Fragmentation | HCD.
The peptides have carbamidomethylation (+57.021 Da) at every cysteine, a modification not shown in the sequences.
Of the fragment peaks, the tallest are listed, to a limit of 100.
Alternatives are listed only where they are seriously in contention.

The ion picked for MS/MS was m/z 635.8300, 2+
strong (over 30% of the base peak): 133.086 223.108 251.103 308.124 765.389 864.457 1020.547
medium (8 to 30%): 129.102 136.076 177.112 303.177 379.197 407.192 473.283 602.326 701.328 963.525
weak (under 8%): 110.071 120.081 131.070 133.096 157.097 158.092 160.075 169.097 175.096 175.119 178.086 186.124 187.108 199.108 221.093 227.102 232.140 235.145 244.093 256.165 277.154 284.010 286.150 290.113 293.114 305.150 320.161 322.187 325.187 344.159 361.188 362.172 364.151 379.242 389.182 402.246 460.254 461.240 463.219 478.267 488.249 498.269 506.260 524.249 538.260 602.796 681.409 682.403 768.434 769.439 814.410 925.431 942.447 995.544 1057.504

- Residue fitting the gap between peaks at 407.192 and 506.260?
  Gap 99.068: valine (V), residue mass 99.068.

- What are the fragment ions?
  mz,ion
175.12,y1 +R
232.14,y2 +G
303.18,y3 +A
402.25,y4 +V
473.28,y5 +A
602.33,y6 +E
765.39,y7 +Y
864.46,y8 +V
963.53,y9 +V
1020.55,y10 +G
251.10,b2 +SY
308.12,b3 +G
407.19,b4 +V
506.26,b5 +V
158.09,y1-17
286.15,y3-17
290.11,b3-18
389.18,b4-18
488.25,b5-18
223.11,a2
379.20,a4
478.27,a5
129.10,GV-28 internal
157.10,GV internal
221.09,YG internal
256.17,GVV internal
293.11,YE internal
320.16,YGV internal
364.15,YEA internal
463.22,VYEA internal
136.08,imm. Y

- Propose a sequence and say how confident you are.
  #1 SYGVVYEAVAGR (prob. 0.90)

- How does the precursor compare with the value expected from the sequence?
  Referenced to the computed m/z of 635.8250, the error is +7.9 ppm.

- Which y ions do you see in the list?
  y1, y2, y3, y4, y5, y6, y7, y8, y9 and y10.